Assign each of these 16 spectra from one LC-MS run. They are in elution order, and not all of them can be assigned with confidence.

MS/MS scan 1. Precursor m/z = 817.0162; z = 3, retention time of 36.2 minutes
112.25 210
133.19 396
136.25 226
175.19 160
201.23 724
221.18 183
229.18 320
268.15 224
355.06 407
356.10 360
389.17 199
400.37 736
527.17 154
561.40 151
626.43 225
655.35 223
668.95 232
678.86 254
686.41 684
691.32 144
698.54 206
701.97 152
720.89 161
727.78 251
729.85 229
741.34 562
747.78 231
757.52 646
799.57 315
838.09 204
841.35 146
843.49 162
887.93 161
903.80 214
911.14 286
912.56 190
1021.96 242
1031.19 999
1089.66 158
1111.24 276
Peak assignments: 136.25 imm Y | 175.19 y1 | 201.23 a2 | 229.18 b2 | 389.17 b3 | 400.37 y3 | 626.43 y16^3+ or b6-H2O | 655.35 y17^3+ | 727.78 y12^2+ | 741.34 y19^3+ | 838.09 y14^2+ | 903.80 y15^2+ | 1021.96 y18-H2O^2+ | 1031.19 y18^2+ | 1111.24 y19^2+
Likeliest peptide: DIC(cam)PSAMGYHN(deam)QGHDSYDPKR
Match confidence: 70%
Alternatives: DIC(cam)PSAMGYHNQ(deam)GHDSYDPKR, probability 20%; something unlisted, probability 10%

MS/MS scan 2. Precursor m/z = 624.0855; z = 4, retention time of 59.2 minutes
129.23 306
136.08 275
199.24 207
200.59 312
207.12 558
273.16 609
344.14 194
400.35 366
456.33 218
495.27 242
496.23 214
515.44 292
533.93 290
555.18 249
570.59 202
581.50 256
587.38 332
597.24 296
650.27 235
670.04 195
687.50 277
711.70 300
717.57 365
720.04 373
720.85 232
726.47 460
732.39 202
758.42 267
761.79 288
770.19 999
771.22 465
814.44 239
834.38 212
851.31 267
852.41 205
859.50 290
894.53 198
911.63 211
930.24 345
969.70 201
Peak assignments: 344.14 b2 | 400.35 y3 | 515.44 y4 | 687.50 y6 | 717.57 y19^3+ | 758.42 y7 | 770.19 y14^2+ | 834.38 y15^2+ | 859.50 y8
Likeliest peptide: (carb)-NWQELIKPNKLQVTAGDDPKR
Match confidence: 35%
Alternatives: something unlisted, probability 65%

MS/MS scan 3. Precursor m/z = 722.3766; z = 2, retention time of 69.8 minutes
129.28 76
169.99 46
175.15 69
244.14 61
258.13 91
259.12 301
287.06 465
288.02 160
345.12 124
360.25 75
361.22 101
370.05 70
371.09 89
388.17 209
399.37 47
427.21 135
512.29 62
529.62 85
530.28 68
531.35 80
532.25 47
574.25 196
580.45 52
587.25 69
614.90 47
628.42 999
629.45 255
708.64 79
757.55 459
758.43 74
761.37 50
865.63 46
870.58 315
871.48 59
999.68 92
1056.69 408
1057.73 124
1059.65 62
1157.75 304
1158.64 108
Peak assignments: 169.99 b2-H2O | 175.15 y1 | 259.12 a3 | 287.06 b3 | 360.25 a4 | 361.22 y3 | 388.17 b4 | 427.21 b5-H2O | 531.35 y5 | 574.25 b6 | 628.42 y6 | 629.45 y6 isotope | 757.55 y7 | 758.43 y7 isotope | 870.58 y8 | 871.48 y8 isotope | 999.68 y9 | 1056.69 y10 | 1057.73 y10 isotope | 1157.75 y11 | 1158.64 y11 isotope
Likeliest peptide: (carb)-SGVTGEIEPGLSVR
Match confidence: 90%

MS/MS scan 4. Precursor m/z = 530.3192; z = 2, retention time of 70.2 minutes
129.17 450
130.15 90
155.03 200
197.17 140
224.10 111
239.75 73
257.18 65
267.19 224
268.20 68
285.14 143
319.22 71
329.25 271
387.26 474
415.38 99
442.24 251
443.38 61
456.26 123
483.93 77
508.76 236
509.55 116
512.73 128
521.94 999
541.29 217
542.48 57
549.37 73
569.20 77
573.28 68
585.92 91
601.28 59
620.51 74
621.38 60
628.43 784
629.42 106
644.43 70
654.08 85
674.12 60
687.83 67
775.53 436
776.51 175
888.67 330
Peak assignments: 257.18 a2 | 267.19 b2-H2O | 285.14 b2 | 329.25 y3 | 415.38 b3-NH3 | 442.24 y4 | 443.38 y4 isotope | 541.29 y5 | 542.48 y5 isotope | 601.28 b5-NH3 | 628.43 y6 | 629.42 y6 isotope | 775.53 y7 | 776.51 y7 isotope | 888.67 y8
Likeliest peptide: (carb)-KLFSVLGPR
Match confidence: 60%
Alternatives: K(carb)LFSVLGPR, probability 10%; something unlisted, probability 30%

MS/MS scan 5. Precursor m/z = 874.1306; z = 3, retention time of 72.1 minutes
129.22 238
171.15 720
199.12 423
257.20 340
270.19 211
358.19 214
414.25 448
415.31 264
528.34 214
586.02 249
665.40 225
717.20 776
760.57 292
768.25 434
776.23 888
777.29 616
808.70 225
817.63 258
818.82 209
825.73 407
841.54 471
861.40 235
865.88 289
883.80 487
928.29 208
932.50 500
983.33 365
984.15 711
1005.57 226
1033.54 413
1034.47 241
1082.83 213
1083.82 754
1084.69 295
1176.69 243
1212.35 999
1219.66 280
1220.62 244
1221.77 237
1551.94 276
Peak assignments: 129.22 y1-H2O | 171.15 a2 | 199.12 b2 | 270.19 b3 | 414.25 y4 | 528.34 a6 | 776.23 y14^2+ | 825.73 y15^2+ | 932.50 y17^2+ | 983.33 y18^2+ | 1082.83 y20^2+
Likeliest peptide: VVAGQTVTVDVPVHFVNEDQAPGIK selected as M+1
Match confidence: 55%
Alternatives: VVAGQTVTVDVPVHFVN(deam)EDQAPGIK, probability 25%; VVAGQTVTVDVPVHFVNEDQ(deam)APGIK, probability 10%; something unlisted, probability 10%

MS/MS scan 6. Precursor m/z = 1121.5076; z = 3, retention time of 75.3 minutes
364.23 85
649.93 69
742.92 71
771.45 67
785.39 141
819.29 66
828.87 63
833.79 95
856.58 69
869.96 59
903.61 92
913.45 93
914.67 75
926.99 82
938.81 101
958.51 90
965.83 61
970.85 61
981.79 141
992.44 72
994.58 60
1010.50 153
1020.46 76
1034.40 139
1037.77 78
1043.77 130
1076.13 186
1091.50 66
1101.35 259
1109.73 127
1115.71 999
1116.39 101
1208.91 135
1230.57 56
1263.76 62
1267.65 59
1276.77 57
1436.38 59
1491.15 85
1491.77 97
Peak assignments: 364.23 b3-H2O | 903.61 b15-H2O^2+ | 958.51 b25^3+ | 1034.40 y19^2+ | 1101.35 b18^2+ | 1208.91 b20^2+ | 1491.15 y26^2+
Likeliest peptide: HPFPENC(cam)PWEMGPEDHLQVDLSNAADTVR selected as M+1
Match confidence: 80%
Alternatives: something unlisted, probability 20%

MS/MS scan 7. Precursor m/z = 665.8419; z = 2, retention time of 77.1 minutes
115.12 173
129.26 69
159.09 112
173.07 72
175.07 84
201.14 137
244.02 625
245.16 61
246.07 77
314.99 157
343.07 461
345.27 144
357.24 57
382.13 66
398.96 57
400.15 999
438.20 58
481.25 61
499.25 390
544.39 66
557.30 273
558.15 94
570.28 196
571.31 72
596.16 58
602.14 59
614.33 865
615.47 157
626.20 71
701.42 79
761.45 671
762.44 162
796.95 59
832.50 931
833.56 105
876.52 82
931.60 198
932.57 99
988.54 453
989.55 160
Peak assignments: 115.12 b1 | 175.07 y1 | 244.02 b2 | 246.07 y2 | 343.07 b3 | 345.27 y3 | 382.13 b4-H2O | 400.15 b4 | 481.25 b5-H2O | 499.25 b5 | 544.39 y11^2+ | 557.30 y5 | 558.15 y5 isotope | 570.28 b6 | 571.31 b6 isotope | 614.33 y6 | 615.47 y6 isotope | 761.45 y7 | 762.44 y7 isotope | 832.50 y8 | 833.56 y8 isotope | 931.60 y9 | 932.57 y9 isotope | 988.54 y10 | 989.55 y10 isotope
Likeliest peptide: (carb)-AEVGVAFGPDVAR
Match confidence: 90%

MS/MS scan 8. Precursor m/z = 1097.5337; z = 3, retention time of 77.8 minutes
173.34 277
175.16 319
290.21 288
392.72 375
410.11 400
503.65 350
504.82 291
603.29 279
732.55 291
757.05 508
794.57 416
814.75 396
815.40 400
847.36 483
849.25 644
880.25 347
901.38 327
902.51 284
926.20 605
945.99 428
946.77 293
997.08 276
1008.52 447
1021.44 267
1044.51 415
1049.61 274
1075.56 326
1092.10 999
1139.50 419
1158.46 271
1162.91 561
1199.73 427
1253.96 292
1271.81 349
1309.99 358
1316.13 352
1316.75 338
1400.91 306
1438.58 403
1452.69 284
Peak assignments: 173.34 b2 | 175.16 y1 | 603.29 b11^2+ | 880.25 b16^2+ | 945.99 b17^2+ | 997.08 y25^3+ | 1158.46 y9 | 1271.81 y10 | 1309.99 y22^2+ | 1438.58 y24^2+
Likeliest peptide: DGELKELHNPADMPDPMKIETVEEPWIR selected as M+1
Match confidence: 30%
Alternatives: DGELKELHN(deam)PADMPDPMKIETVEEPWIR, probability 5%; something unlisted, probability 65%

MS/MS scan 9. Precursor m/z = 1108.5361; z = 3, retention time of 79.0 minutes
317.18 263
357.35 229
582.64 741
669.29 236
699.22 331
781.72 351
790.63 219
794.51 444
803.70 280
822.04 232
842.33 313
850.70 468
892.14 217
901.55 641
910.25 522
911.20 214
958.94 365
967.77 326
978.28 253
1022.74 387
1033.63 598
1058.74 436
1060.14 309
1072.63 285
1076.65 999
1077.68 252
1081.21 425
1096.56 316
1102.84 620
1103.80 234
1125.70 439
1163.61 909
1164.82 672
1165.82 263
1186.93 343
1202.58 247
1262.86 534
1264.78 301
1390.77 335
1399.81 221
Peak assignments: 317.18 y3 | 582.64 y11^2+ | 850.70 y8 | 901.55 b8 | 910.25 b16^2+ | 967.77 b17^2+ | 1022.74 b19-H2O^2+ | 1076.65 y10 | 1077.68 y10 isotope | 1081.21 b20^2+ | 1102.84 parent-H2O^3+ | 1163.61 y11 | 1262.86 y12 | 1390.77 y14
Likeliest peptide: EGQDLDKDKLTMTLETN(deam)GAVSPEDALAYAAR
Match confidence: 70%
Alternatives: something unlisted, probability 30%

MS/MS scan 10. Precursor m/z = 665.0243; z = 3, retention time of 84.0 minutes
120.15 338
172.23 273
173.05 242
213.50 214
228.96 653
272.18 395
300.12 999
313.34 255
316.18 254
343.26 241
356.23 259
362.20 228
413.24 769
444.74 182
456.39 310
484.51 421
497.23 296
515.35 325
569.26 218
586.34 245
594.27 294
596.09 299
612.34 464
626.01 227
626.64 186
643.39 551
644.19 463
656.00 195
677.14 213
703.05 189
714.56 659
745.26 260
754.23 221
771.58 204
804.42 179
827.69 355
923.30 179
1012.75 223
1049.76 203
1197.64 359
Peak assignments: 172.23 y3^2+ or b2 | 272.18 y2 | 300.12 b4 | 343.26 y3 | 413.24 b5 | 497.23 y5-H2O | 515.35 y5 | 569.26 y6-NH3 | 586.34 y6 | 594.27 b8-H2O | 612.34 b8 | 643.39 y7 | 656.00 y16^2+ | 714.56 y8 | 827.69 y9 | 1197.64 y15
Likeliest peptide: (carb)-AGGALAGAAIGGAGGAIAGAATAPR
Match confidence: 90%

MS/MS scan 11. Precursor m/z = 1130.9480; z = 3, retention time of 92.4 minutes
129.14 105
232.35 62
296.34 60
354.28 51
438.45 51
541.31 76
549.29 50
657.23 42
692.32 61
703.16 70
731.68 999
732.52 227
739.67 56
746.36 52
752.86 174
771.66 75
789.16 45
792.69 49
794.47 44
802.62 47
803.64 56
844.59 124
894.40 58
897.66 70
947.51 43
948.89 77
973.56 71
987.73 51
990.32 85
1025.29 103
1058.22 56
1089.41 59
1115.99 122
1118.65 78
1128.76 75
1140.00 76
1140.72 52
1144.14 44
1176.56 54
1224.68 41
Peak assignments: 232.35 y2 | 438.45 b4 | 703.16 b13^2+ | 731.68 y14^2+ | 844.59 y16^2+ | 894.40 y17^2+ | 948.89 b9 | 1058.22 y20^2+ | 1140.00 y11
Likeliest peptide: KVPIPNAVEEVVEQAVPEPPQPVTEATPIVGR selected as M+1
Match confidence: 80%
Alternatives: something unlisted, probability 20%

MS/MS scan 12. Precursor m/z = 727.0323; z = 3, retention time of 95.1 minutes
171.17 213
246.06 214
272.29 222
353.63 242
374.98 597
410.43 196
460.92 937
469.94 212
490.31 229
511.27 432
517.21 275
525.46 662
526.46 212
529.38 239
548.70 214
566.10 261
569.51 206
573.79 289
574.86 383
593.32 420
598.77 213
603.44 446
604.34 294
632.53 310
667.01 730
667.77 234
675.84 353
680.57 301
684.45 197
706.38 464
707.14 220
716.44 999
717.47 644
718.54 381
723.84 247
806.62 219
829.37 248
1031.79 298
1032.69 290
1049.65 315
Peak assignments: 246.06 y2 | 353.63 b6^2+ | 374.98 y3 or b3 | 460.92 b8^2+ | 490.31 y4 | 525.46 b9^2+ | 566.10 y10^2+ or b10-H2O^2+ | 574.86 b10^2+ | 593.32 b5 | 603.44 y5 | 632.53 b11^2+ | 667.01 b12-H2O^2+ | 675.84 b12^2+ | 706.38 b6 | 716.44 y6 | 829.37 y7 or y15^2+ | 1049.65 b9
Likeliest peptide: (carb)-GHHFAIVDEVDSILIDEAR
Match confidence: 55%
Alternatives: something unlisted, probability 45%

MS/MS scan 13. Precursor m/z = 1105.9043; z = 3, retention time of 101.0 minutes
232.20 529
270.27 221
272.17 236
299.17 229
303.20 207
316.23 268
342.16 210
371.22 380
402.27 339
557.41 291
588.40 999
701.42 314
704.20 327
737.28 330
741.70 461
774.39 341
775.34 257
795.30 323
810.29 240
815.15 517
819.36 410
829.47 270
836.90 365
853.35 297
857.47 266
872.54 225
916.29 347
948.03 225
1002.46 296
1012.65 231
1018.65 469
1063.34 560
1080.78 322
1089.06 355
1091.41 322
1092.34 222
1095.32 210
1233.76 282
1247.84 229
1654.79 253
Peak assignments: 232.20 y2 | 272.17 b5^2+ | 303.20 y3 | 402.27 y4 | 588.40 y6 | 701.42 y7 | 815.15 b13^2+ | 872.54 b22^3+ | 1002.46 y18^2+ | 1018.65 y10 | 1233.76 y12
Likeliest peptide: (carb)-LTVDAVKEREEWELLNNSQFGLLGEVAGR
Match confidence: 25%
Alternatives: LTVDAVK(carb)EREEWELLNNSQFGLLGEVAGR, probability 10%; something unlisted, probability 65%

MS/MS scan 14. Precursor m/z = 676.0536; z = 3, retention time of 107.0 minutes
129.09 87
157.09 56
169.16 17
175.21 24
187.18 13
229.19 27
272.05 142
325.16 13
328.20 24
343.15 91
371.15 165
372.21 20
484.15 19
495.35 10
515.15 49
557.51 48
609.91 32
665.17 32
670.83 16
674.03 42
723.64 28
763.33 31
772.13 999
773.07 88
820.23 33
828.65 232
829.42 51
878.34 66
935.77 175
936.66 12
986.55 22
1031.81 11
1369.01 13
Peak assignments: 129.09 a1 | 175.21 y1 | 272.05 b2 | 343.15 a3 | 371.15 b3 | 372.21 b3 isotope | 515.15 y13^3+ | 557.51 y4 | 609.91 y10^2+ | 674.03 y11^2+ | 723.64 y12^2+ | 772.13 y13^2+ | 828.65 y14^2+ | 878.34 y15^2+ | 935.77 y16^2+
Likeliest peptide: (carb)-IDVLPVQGINVYDILRR
Match confidence: 85%
Alternatives: something unlisted, probability 15%

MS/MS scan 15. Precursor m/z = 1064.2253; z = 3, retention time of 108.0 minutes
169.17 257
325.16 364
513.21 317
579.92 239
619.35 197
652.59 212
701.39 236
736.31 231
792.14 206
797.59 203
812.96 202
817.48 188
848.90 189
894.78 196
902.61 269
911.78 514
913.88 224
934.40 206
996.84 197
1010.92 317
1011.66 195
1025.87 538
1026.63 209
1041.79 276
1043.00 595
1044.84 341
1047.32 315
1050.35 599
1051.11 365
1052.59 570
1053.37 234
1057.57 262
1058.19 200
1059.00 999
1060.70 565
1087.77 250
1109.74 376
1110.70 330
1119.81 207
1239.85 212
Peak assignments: 513.21 b4 | 619.35 y10^2+ | 701.39 y5 | 797.59 y6-NH3 | 902.61 y15-H2O^2+ | 911.78 y15^2+ | 1025.87 b18^2+ | 1041.79 y17^2+ | 1109.74 b10 | 1110.70 b10 isotope
Likeliest peptide: (carb)-VTRIPGLTEVPYPVQMEPNLVIEFYSR
Match confidence: 30%
Alternatives: something unlisted, probability 70%

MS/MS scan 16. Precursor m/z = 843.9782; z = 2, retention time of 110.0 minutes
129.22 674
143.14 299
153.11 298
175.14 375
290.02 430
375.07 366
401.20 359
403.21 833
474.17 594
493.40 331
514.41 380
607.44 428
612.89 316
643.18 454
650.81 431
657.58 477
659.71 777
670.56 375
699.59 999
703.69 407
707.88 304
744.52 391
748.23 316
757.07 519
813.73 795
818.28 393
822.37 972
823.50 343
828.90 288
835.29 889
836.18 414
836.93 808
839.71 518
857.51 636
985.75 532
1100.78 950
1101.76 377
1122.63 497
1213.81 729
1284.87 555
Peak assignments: 175.14 y1 or b1 | 290.02 b2 | 375.07 a3 | 401.20 y3 | 403.21 b3 | 474.17 b4 | 493.40 y8^2+ | 514.41 y4 | 607.44 y10^2+ | 643.18 y11^2+ or y5 | 699.59 y12^2+ | 744.52 y6 | 757.07 y13^2+ or b13^2+ | 835.29 parent-H2O^2+ | 857.51 y7 | 985.75 y8 | 1100.78 y9 | 1101.76 y9 isotope | 1213.81 y10 | 1284.87 y11
Likeliest peptide: (carb)-MDIALDKITEIILR
Match confidence: 90%

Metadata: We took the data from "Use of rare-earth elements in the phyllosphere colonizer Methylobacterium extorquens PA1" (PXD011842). Material from Methylorubrum extorquens PA1 was analysed. Proteins were cut into peptides with trypsin. For these measurements the instrument was Orbitrap Fusion and fragmentation was done by HCD. Low-resolution MS/MS; allow 0.5 m/z on fragment masses.